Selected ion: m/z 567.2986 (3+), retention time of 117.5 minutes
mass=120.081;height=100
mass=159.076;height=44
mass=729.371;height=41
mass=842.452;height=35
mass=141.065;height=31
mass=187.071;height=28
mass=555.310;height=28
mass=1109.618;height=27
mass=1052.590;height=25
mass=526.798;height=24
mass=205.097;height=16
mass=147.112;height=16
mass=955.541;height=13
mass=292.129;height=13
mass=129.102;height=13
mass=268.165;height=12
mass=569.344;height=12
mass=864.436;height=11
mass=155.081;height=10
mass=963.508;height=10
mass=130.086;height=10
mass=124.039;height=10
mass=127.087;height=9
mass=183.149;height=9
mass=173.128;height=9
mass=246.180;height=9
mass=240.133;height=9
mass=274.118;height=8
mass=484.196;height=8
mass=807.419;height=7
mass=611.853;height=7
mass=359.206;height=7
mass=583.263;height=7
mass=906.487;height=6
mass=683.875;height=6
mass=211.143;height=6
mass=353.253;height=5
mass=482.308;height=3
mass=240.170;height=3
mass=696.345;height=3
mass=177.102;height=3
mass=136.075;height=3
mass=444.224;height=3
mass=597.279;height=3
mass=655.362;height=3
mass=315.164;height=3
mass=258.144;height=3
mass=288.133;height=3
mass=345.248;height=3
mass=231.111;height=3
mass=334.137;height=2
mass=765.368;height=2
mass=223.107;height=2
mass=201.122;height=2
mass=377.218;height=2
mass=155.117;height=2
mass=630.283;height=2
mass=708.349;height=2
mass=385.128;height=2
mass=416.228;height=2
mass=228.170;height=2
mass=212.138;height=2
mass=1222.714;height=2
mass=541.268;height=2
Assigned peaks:
147.11	y1
246.18	y2
345.25	y3
173.13	y3 2+
482.31	y4
569.34	y5
729.37	y6
842.45	y7
955.54	y8
1052.59	y9
526.80	y9 2+
1109.62	y10
555.31	y10 2+
611.85	y11 2+
655.36	y12 2+
683.88	y13 2+
187.07	b2
334.14	b3
129.10	y1-H2O
130.09	y1-NH3
228.17	y2-H2O
630.28	b7-H2O
159.08	a2
127.09	internal GP-CO
155.08	internal GP
177.10	internal FG-CO
183.15	internal PL-CO
201.12	internal SL
205.10	internal FG
211.14	internal PL
240.13	internal GSL-H2O
258.14	internal GSL
268.17	internal LGP
274.12	internal FGS-H2O
292.13	internal FGS
315.16	internal GSLG
385.13	internal C[+57.0215]SH
484.20	internal C[+57.0215]SHV
708.35	internal PLLC[+57.0215]SH
120.08	immonium F
Matches:
  GEFGSLGPLLC[+57.0215]SHVVK	0.99
Mods: carbamidomethylation on C11; Error: -1.4 ppm; From protein: Transcription initiation factor TFIID subunit 6 (Taf6, Q62311); Protein's organism: Mus musculus; Order not fixed by the main ion series: G1-E2

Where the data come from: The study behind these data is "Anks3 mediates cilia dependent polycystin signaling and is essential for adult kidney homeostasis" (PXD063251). Derived from Mus musculus. Anti-Anks3 immunoprecipitation with Protein G magnetic beads; SDS-PAGE, 75 kDa band excised, in-gel reduction, alkylation and trypsin digestion; nanoACQUITY C18 nanoLC, Orbitrap HCD MS/MS, label-free quantitation, triplicate injections. Conditions of this sample: strain: Pkd1 flox/flox; Pax8rtTA; TetOCre; material: primary kidney cell culture; extract: anti-Anks3 immunoprecipitate, 75 kDa gel band. Peptides were generated by digestion with trypsin. Mass spectrometer: Q Exactive Plus.